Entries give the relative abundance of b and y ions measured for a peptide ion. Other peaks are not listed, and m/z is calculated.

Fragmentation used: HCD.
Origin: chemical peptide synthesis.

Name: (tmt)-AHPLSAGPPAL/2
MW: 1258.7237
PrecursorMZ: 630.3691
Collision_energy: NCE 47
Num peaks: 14
132.102 4 y1
203.139 4 y2
300.192 15 y3
301.207 43 b1
368.221 8 b5^2
397.245 11 y4
403.740 1 b6^2
432.250 5 b7^2
438.266 100 b2
535.319 3 b3
648.403 6 b4
735.435 4 b5
806.472 3 b6
863.494 3 b7

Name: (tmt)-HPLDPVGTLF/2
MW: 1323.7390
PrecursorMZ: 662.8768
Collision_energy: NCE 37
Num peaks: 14
166.086 5 y1
279.170 7 y2
367.229 43 b1
395.226 29 b5^2
444.761 7 b6^2
464.282 3 b2
473.271 7 b7^2
523.795 1 b8^2
577.366 15 b3
692.393 100 b4
789.446 5 b5
888.514 6 b6
945.536 6 b7
1046.583 2 b8

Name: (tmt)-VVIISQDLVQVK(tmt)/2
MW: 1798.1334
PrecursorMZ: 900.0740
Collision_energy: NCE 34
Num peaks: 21
329.239 69 b1
376.276 100 y1
428.307 86 b2
475.344 39 y2
541.391 92 b3
603.403 55 y3
654.475 66 b4
702.471 17 y4
741.507 12 b5
815.555 33 y5
930.582 21 y6
984.593 39 b7
1058.641 13 y7
1097.677 25 b8
1145.673 40 y8
1196.745 21 b9
1258.757 44 y9
1324.804 17 b10
1371.841 25 y10
1423.872 19 b11
1470.909 26 y11

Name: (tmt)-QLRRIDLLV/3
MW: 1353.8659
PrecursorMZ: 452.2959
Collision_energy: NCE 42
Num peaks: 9
118.086 20 y1
231.170 10 y2
358.229 30 b1
392.261 25 b4^2
448.803 25 b5^2
471.313 15 b2
506.317 100 b6^2
562.859 5 b7^2
627.414 5 b3

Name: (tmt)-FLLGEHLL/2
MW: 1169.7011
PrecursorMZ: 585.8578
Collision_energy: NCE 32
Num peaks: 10
245.186 5 y2
377.239 2 b1
382.245 5 y3
463.768 100 b6^2
490.323 4 b2
520.311 15 b7^2
603.407 5 b3
660.428 6 b4
789.471 46 b5
926.530 5 b6

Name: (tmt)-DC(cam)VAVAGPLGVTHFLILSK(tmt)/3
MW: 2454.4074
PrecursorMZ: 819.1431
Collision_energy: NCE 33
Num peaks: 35
345.197 15 b1
376.276 42 y1
463.308 77 y2
505.228 6 b2
543.847 37 y7^2
576.392 97 y3
594.371 15 y8^2
604.296 12 b3
643.905 4 y9^2
672.416 12 y10^2
675.333 20 b4
689.476 84 y4
753.900 62 b13^2
774.402 42 b5
777.484 9 y12^2
802.560 89 y5
805.995 12 y13^2
827.435 100 b14^2
841.514 10 y14^2
845.439 40 b6
883.977 81 b15^2
891.048 3 y15^2
902.460 49 b7
926.567 10 y16^2
940.519 46 b16^2
949.628 66 y6
997.061 16 b17^2
1056.116 3 y18^2
1086.687 20 y7
1112.597 11 b9
1169.619 15 b10
1187.735 13 y8
1268.687 16 b11
1343.825 5 y10
1369.735 16 b12

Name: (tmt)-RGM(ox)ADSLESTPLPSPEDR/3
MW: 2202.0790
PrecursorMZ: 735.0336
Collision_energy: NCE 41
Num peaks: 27
175.119 53 y1
222.150 1 b2^2
258.624 4 y4^2
290.146 24 y2
350.667 8 y6^2
386.271 5 b1
388.700 29 b5^2
419.188 2 y3
432.216 13 b6^2
488.758 7 b7^2
516.241 30 y4
553.279 21 b8^2
596.795 8 b9^2
603.273 16 y5
647.319 3 b10^2
700.326 100 y6
776.392 5 b5
813.410 12 y7
863.424 4 b6
910.463 54 y8
976.508 2 b7
1011.511 3 y9
1098.543 6 y10
1105.551 2 b8
1192.583 1 b9
1227.585 2 y11
1293.631 1 b10

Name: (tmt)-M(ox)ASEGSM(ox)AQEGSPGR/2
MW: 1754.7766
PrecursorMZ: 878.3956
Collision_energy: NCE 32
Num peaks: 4
329.193 33 y3
377.206 33 b1
473.247 100 y5
801.385 67 y8

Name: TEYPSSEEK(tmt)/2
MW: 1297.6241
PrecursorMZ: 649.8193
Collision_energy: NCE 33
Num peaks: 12
231.098 62 b2
376.276 13 y1
394.161 8 b3
404.716 1 y5^2
453.243 100 y6^2
505.318 17 y2
534.774 43 y7^2
634.361 10 y3
721.393 18 y4
808.425 22 y5
905.478 54 y6
1068.541 4 y7

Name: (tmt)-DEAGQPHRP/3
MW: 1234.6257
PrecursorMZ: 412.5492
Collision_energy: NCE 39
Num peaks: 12
116.071 6 y1
205.119 9 y3^2
253.645 19 y4^2
272.172 23 y2
345.197 46 b1
409.231 72 y3
474.240 100 b2
506.283 79 y4
545.277 49 b3
602.298 49 b4
691.363 2 y6
730.357 6 b5

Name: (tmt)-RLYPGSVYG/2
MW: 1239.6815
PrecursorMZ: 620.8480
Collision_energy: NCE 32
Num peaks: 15
239.103 63 y2
338.171 2 y3
380.239 3 b4^2
386.271 8 b1
408.750 7 b5^2
452.266 92 b6^2
499.355 5 b2
501.800 100 b7^2
579.277 14 y6
583.332 72 b8^2
662.419 23 b3
742.341 5 y7
816.493 12 b5
903.525 65 b6
1002.593 80 b7

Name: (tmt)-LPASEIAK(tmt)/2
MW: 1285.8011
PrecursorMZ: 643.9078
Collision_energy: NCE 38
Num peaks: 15
343.254 100 b1
376.276 21 y1
440.307 3 b2
447.313 24 y2
472.784 7 y7^2
511.344 4 b3
560.397 17 y3
598.376 2 b4
689.440 6 y4
727.419 9 b5
776.472 14 y5
840.503 7 b6
847.509 7 y6
911.540 4 b7
944.561 88 y7

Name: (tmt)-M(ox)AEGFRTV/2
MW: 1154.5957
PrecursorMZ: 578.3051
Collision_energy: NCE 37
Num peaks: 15
118.086 16 y1
219.134 68 y2
375.235 11 y3
377.206 21 b1
448.243 12 b2
469.242 29 b6^2
519.766 11 b7^2
522.303 7 y4
577.285 28 b3
579.325 100 y5
634.307 27 b4
708.367 24 y6
779.405 85 y7
781.375 14 b5
937.476 63 b6